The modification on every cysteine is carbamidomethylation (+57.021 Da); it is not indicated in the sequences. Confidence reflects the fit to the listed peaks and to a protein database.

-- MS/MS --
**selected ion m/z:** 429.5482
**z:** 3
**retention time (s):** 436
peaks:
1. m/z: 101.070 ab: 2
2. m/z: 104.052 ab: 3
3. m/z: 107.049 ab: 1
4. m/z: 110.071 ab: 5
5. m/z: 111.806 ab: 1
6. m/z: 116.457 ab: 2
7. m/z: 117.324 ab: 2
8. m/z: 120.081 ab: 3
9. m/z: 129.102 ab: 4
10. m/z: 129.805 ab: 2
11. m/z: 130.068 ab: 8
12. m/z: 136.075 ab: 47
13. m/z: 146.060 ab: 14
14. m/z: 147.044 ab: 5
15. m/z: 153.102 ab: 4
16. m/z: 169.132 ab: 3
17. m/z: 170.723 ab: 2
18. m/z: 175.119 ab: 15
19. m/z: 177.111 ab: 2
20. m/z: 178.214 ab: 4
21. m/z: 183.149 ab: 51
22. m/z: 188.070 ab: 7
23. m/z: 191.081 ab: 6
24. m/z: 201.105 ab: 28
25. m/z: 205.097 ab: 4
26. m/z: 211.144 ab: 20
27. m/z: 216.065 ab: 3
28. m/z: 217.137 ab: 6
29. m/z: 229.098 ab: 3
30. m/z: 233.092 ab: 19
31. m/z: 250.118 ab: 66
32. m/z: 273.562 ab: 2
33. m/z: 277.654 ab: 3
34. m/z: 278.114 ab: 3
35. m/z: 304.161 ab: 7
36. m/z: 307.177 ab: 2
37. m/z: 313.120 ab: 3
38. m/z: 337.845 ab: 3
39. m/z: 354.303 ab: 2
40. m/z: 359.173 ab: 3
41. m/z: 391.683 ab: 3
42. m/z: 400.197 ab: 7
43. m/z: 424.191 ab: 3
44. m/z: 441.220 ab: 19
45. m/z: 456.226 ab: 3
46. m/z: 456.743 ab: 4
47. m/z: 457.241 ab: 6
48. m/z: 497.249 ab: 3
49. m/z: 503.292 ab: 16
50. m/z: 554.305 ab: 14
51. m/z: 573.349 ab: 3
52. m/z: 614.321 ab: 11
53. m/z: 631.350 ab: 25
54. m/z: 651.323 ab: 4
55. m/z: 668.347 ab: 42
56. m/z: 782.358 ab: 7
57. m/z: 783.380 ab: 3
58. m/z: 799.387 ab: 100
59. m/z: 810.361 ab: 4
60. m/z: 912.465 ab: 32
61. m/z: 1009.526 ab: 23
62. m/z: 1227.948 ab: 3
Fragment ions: 175.12 y1, 304.16 y2, 441.22 y3, 554.31 y4, 277.65 y4^2+, 668.35 y5, 799.39 y6, 400.20 y6^2+, 912.47 y7, 456.74 y7^2+, 1009.53 y8, 278.11 b2, 424.19 y3-NH3, 651.32 y5-NH3, 782.36 y6-NH3, 391.68 y6-NH3^2+, 250.12 a2, 183.15 internal PI-CO, 211.14 internal PI, 359.17 internal IMN, 456.23 internal PIMN, 104.05 Imm-M, 110.07 Imm-H, 136.08 Imm-Y
Top hit: NYPIMNLHER
Conf.: almost certain
Mods: none
Elemental formula: C56H87N17O16S
Theoretical neutral mass: 1285.6237 Da
Error: -0.8 ppm
Backbone bonds with an ion: 8 of 9
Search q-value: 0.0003
Precursor neutral mass: 1285.623 Da
Stretches of unproven order: N1-Y2

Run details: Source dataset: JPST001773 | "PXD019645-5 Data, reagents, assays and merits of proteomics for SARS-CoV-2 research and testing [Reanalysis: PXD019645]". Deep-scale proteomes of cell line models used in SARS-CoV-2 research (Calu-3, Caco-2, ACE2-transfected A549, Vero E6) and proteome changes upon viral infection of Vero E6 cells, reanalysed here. The protein sample was treated with trypsin for digestion. Instrument | Orbitrap Fusion Lumos.